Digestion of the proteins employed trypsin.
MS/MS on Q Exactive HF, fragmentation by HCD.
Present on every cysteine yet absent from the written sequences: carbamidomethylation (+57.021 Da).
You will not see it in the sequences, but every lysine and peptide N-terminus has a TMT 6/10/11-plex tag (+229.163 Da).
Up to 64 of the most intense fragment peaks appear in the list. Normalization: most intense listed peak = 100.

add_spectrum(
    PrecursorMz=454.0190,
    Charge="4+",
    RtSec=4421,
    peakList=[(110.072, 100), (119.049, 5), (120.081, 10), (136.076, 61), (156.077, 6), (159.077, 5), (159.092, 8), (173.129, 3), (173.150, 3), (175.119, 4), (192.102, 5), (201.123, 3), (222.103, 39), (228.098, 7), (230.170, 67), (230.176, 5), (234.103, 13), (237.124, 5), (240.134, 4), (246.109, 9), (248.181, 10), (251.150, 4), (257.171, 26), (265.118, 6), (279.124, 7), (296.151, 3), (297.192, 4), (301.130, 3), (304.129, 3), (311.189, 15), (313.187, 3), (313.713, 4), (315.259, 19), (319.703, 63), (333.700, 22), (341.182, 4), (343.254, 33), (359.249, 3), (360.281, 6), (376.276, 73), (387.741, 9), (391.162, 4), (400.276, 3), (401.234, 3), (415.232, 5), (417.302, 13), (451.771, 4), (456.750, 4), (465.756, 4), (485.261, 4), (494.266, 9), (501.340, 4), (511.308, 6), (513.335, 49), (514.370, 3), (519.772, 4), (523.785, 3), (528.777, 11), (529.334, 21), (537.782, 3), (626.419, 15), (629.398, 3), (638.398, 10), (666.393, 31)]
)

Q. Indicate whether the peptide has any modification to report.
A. No.

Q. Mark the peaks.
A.
376.276	y(1)
513.335	y(2)
257.171	y(2)²⁺
626.419	y(3)
313.713	y(3)²⁺
343.254	b(1)
529.334	b(2)
666.393	b(3)
333.700	b(3)²⁺
415.232	b(4)²⁺
465.756	b(5)²⁺
494.266	b(6)²⁺
537.782	b(7)²⁺
359.249	y(1)-NH3
456.750	b(5)-H2O²⁺
485.261	b(6)-H2O²⁺
528.777	b(7)-H2O²⁺
315.259	a(1)
501.340	a(2)
638.398	a(3)
159.077	TG internal
173.129	SI-CO internal
201.123	SI internal
228.098	TGS-H2O internal
237.124	YT-CO internal
246.109	TGS internal
251.150	LH internal
265.118	YT internal
301.130	HY internal
110.072	immonium H
136.076	immonium Y
159.092	immonium W
230.170	cleaved tag

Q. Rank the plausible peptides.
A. IWHYTGSILHK
How sure: 99%
Not ruled out: nothing close

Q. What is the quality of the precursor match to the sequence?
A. The deviation from the calculated m/z of 454.0186 is +0.9 ppm.

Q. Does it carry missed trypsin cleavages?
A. It has none.

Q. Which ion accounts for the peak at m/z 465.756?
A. mz=465.756; ion=b(5)²⁺; description=the first 5 residues (IWHYT), charge 2+

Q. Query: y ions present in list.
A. y1, y2 and y3.